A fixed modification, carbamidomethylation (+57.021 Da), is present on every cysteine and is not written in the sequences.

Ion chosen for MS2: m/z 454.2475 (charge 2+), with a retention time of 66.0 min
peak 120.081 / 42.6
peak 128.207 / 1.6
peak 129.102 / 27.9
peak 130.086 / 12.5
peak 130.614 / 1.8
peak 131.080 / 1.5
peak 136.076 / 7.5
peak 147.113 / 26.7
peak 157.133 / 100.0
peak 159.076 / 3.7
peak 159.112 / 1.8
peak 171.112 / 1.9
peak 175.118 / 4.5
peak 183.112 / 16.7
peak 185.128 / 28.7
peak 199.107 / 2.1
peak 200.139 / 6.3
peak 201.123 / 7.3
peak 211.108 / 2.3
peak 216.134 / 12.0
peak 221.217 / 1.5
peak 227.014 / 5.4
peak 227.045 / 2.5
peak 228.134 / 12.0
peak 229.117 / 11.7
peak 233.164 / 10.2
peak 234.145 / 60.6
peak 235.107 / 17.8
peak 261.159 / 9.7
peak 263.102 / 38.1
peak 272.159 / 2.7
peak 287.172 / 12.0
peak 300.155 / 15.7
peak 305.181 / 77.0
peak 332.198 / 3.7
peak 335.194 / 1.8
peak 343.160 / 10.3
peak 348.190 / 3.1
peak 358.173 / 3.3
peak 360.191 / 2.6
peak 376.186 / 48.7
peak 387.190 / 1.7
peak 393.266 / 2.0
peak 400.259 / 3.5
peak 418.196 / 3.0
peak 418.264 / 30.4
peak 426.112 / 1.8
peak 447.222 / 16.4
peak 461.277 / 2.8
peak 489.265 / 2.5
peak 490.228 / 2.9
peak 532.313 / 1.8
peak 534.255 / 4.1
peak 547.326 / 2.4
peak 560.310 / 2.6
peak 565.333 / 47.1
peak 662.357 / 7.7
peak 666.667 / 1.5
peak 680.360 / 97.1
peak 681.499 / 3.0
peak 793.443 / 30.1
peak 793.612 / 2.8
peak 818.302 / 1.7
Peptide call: [Carbamyl]-ALDFIASK
Probability correct: 85%
Could also be: -
Share of listed intensity explained: 88%
Bond coverage: 7 of 7
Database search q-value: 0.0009
Peaks accounted for: 120.081 = F immonium | 129.102 = y1-H2O+ | 130.086 = y1-NH3+ | 131.080 = int AS-CO | 147.113 = y1+ | 157.133 = int IA-CO | 159.076 = int AS | 185.128 = int IA | 200.139 = a2+ | 201.123 = y4-NH3++ | 216.134 = y2-H2O+ | 228.134 = b2+ | 229.117 = int LD | 233.164 = int FI-CO | 234.145 = y2+ | 235.107 = int DF-CO | 261.159 = int FI | 263.102 = int DF | 272.159 = int IAS | 287.172 = y3-H2O+ | 305.181 = y3+ | 332.198 = int FIA | 343.160 = b3+ | 376.186 = int LDF | 400.259 = y4-H2O+ | 418.264 = y4+ | 447.222 = int DFIA | 490.228 = b4+ | 547.326 = y5-H2O+ | 565.333 = y5+ | 680.360 = y6+ | 793.443 = y7+

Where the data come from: Biological source: Homo sapiens. Recorded for this sample: strain: HepG2-NTCP-K7; material: cell extract; time: 5 min; extract: streptavidin bead pull-down, urea elution. Proteins were digested with trypsin. The instrument in this experiment was Orbitrap Exploris 480; ions were fragmented by HCD.